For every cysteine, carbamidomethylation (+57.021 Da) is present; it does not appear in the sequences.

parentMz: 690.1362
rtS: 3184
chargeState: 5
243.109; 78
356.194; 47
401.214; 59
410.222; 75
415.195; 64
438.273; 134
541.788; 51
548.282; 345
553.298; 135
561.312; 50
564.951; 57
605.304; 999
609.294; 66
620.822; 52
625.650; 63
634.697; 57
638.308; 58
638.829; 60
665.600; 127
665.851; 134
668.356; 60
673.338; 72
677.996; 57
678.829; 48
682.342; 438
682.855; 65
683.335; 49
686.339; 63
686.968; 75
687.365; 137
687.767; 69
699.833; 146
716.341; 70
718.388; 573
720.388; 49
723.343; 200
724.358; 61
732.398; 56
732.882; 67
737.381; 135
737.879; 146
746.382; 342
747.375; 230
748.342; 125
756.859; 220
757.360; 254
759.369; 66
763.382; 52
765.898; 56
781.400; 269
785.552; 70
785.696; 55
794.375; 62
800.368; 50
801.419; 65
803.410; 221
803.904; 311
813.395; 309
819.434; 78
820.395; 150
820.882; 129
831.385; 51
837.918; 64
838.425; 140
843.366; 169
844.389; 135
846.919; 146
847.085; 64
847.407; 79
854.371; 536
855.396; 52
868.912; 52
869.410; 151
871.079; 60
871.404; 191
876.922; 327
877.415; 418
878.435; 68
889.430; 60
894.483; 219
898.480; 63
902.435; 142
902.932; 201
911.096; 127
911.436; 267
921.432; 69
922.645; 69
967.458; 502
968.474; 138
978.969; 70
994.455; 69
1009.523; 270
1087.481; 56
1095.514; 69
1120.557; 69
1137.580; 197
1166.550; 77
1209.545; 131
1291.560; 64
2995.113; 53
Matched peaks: 438.273 [y3 +YKK], 553.298 [y4 +D], 682.342 [y5 +E], 781.400 [y6 +V], 894.483 [y7 +L], 1009.523 [y8 +D], 1137.580 [y9 +Q], 699.833 [y11^2 +NM[Oxidation]], 756.859 [y12^2 +N], 813.395 [y13^2 +L], 921.432 [y15^2 +SE], 548.282 [b4], 605.304 [b5 +G], 718.388 [b6 +L], 819.434 [b7 +T], 410.222 [b7^2], 638.829 [b11^2], 746.382 [b13^2 +SQ], 803.410 [b14^2 +N], 846.919 [b15^2 +S], 564.951 [b15^3], 911.436 [b16^2 +E], 889.430 [b23^3], 1120.557 [y9-NH3], 748.342 [y12-NH3^2], 868.912 [y14-H2O^2], 869.410 [y14-NH3^2], 801.419 [b7-H2O], 401.214 [b7-H2O^2], 737.381 [b13-H2O^2], 837.918 [b15-H2O^2], 902.435 [b16-H2O^2], 902.932 [b16-NH3^2], 243.109 [internal QN], 737.879 [b13-H2O^2 iso1], 757.360 [y12^2 iso1]
Putative peptide: RYLDGLTAERTSQNSELNNM[Oxidation]QDLVEDYKK (99%)
PTMs: oxidation on M20
Chemical formula: C144H232N42O54S
Precursor error: +0.8 ppm
Explained intensity: 51%
Source protein: Keratin, type II cytoskeletal 2 epidermal (KRT2, P35908)
Species: Homo sapiens
Measured neutral mass: 3445.645 Da
Order taken from the database: R1-D4, A8-T11, S12-Q13, N19-M20, Y27-K29

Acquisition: Species of origin: Homo sapiens. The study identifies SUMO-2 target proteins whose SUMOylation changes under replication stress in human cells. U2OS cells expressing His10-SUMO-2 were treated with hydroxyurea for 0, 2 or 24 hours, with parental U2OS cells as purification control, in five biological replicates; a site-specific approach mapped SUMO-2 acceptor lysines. Sample conditions: strain: U2OS; treatment: hydroxyurea; time: 2 h; extract: His10-SUMO-2 conjugate purification (denaturing). The sample was digested using trypsin. Ion dissociation was performed by HCD.